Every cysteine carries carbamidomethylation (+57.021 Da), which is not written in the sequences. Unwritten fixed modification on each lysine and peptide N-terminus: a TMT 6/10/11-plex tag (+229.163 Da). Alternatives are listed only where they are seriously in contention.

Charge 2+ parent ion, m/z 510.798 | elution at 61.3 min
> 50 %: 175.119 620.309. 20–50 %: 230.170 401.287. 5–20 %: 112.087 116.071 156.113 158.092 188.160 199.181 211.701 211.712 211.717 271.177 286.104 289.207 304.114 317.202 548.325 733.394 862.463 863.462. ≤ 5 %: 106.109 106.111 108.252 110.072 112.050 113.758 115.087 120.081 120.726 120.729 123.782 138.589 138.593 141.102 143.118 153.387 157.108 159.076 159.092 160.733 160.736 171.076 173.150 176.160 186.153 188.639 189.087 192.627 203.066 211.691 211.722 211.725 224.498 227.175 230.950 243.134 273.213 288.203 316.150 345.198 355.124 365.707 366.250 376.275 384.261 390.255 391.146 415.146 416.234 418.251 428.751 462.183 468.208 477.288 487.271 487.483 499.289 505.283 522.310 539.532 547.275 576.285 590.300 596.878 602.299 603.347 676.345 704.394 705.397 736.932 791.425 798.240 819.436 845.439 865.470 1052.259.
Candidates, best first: {"STSDLIR": 0.95}
Elemental formula: C40[13C]4H78N11[15N]O15
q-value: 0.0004
Order taken from the database: none
Peak identities:
112.087,immonium R-17
157.108,y1-18
158.092,y1-17
171.076,int TS-18
175.119,y1
189.087,int TS
199.181,int LI-28
203.066,int SD
227.175,int LI
230.170,tag ion
271.177,y2-17
286.104,int TSD-18
288.203,y2
289.207,a1
304.114,int TSD
316.150,int SDL
317.202,b1
384.261,y3-17
390.255,a2
401.287,y3
418.251,b2
477.288,a3
487.271,b3-18
499.289,y4-17
505.283,b3
602.299,b4-18
603.347,y5
620.309,b4
704.394,y6
705.397,a5
733.394,b5

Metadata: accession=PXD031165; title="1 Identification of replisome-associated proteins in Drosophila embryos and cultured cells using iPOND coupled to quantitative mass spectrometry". Origin (species): Drosophila melanogaster. Experimental condition: material: whole embryos; time: 3-5 h after egg laying (post-MZT); extract: iPOND streptavidin pull-down of EdU-labelled nascent chromatin; multiplexed conditions: EdU pulse and thymidine chase replicates. The peptides result from digestion with trypsin. Fragmentation was done with HCD.